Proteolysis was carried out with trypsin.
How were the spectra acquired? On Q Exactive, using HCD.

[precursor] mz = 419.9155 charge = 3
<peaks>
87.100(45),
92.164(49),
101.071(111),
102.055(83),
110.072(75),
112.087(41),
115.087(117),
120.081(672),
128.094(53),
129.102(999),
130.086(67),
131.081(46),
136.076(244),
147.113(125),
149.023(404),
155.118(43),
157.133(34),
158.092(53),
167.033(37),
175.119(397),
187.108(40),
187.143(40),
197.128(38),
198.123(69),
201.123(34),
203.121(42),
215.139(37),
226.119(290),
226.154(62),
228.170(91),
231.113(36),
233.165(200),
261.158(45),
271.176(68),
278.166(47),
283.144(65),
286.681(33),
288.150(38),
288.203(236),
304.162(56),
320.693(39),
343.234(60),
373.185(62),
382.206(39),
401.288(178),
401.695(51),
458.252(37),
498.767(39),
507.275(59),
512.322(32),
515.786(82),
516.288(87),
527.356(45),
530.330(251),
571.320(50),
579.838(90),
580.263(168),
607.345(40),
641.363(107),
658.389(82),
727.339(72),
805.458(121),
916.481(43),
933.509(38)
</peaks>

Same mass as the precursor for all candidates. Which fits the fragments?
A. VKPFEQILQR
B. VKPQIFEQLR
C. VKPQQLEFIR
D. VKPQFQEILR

(D)
The counts of b and y ions that match are 5 for A, 7 for B, 7 for C and 10 for D.

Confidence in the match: 99%
What each peak is:
- 175.12: y1
- 288.20: y2
- 401.29: y3
- 530.33: y4
- 658.39: y5
- 805.46: y6
- 933.51: y7
- 515.79: y8²⁺
- 579.84: y9²⁺
- 228.17: b2
- 158.09: y1-NH3
- 271.18: y2-NH3
- 512.32: y4-H2O
- 641.36: y5-NH3
- 320.69: y5-H2O²⁺
- 916.48: y7-NH3
- 458.25: y7-H2O²⁺
- 507.28: y8-NH3²⁺
- 571.32: y9-NH3²⁺
- 373.19: internal-PQF
- 101.07: Imm-Q
- 102.06: Imm-E
- 112.09: Imm-R-NH3
- 120.08: Imm-F
- 516.29: y8²⁺ M+1